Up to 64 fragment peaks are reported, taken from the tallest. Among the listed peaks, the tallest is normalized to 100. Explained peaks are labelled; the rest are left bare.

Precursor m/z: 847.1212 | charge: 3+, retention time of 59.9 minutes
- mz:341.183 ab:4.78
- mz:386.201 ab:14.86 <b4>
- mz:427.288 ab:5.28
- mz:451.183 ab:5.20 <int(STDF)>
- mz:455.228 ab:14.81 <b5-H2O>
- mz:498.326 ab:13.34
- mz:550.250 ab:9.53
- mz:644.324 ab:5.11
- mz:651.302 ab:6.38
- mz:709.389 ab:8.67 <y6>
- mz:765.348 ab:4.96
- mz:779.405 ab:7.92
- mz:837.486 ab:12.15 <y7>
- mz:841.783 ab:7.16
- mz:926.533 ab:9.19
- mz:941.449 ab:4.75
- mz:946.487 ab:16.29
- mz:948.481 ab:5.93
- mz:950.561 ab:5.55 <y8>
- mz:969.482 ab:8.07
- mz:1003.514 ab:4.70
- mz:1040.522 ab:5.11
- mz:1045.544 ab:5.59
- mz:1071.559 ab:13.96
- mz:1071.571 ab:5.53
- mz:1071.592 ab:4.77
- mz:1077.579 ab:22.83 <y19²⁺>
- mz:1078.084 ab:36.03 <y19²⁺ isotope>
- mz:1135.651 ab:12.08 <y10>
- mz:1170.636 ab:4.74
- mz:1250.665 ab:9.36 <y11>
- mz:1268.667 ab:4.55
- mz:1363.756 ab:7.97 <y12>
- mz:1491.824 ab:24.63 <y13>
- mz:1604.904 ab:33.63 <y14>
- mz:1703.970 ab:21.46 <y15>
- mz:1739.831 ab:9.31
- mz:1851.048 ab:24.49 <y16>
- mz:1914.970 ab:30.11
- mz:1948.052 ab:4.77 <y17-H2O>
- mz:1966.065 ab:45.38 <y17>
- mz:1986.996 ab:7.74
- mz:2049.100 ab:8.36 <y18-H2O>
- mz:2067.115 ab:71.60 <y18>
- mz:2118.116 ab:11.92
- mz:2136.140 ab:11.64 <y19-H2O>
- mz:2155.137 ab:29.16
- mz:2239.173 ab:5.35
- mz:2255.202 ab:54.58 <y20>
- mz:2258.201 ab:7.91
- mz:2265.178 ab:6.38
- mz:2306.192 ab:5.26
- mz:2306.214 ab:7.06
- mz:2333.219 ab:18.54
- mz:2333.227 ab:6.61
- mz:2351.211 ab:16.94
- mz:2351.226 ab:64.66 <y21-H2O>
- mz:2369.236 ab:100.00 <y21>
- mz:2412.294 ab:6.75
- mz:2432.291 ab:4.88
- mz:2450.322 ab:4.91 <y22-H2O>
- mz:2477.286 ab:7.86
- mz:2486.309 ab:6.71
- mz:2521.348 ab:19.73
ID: AVNTSTDFVIQLDNAIKNSYVVK, 0.99
Modified residues: none
Calculated monoisotopic mass: 2538.3330 Da
Precursor error: +3.5 ppm
Intensity explained: 63%
Bond coverage: 15 of 22
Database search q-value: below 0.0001
Precursor neutral mass: 2538.342 Da
Residues the ladder does not order: A1-V2, N14-A15, N18-K23

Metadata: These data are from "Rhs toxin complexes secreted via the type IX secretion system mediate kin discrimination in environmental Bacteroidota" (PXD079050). Organism: Chryseobacterium nematophagum. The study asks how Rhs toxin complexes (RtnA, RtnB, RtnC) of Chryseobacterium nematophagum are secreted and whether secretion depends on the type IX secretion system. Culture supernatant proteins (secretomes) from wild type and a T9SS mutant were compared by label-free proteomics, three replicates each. Sample conditions: material: culture supernatant (secreted proteins); genotype: wild type; time: overnight culture; extract: TCA precipitation. The proteins underwent trypsin digestion. For these measurements the instrument was timsTOF HT.